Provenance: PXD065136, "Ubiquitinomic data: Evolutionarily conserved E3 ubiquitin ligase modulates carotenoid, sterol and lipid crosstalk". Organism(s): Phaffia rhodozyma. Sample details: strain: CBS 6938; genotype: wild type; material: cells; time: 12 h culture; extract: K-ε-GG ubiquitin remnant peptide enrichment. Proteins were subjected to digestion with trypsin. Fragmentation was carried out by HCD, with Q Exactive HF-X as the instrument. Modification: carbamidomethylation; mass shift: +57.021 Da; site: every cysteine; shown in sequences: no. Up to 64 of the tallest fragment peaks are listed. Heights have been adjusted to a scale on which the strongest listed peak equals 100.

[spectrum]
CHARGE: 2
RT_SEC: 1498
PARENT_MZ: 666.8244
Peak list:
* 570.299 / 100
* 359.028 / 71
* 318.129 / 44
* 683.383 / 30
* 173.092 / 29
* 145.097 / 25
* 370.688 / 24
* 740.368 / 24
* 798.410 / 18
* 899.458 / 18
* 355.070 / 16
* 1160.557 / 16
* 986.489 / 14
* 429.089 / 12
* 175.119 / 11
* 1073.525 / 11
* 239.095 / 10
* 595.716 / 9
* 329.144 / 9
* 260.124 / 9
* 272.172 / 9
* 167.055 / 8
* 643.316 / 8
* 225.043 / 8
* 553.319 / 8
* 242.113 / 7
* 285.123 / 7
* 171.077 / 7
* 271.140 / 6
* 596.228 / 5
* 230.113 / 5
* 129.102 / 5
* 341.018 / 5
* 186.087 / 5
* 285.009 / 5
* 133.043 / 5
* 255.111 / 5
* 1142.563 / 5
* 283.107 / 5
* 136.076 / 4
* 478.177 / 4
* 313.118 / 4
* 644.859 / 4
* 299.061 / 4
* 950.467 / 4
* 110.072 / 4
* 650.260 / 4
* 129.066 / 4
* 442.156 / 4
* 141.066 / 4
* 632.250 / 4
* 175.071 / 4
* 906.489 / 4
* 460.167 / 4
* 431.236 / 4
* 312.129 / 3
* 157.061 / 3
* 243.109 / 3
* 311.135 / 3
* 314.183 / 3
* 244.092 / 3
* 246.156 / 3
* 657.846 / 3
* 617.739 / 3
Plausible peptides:
  TASSSTDIPSNPR, 99%
PTMs: none
Monoisotopic mass: 1331.6317 Da
Backbone bonds with an ion: 9 of 12
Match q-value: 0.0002
Measured neutral mass: 1331.634 Da
Interpreted peaks: [(175.119, "y(1)"), (272.172, "y(2)"), (570.299, "y(5)"), (683.383, "y(6)"), (798.410, "y(7)"), (899.458, "y(8)"), (986.489, "y(9)"), (1073.525, "y(10)"), (1160.557, "y(11)"), (173.092, "b(2)"), (260.124, "b(3)"), (650.260, "b(7)"), (242.113, "b(3)-H2O"), (329.144, "b(4)-H2O"), (632.250, "b(7)-H2O"), (145.097, "a(2)"), (157.061, "internal SS-H2O"), (175.071, "internal SS")]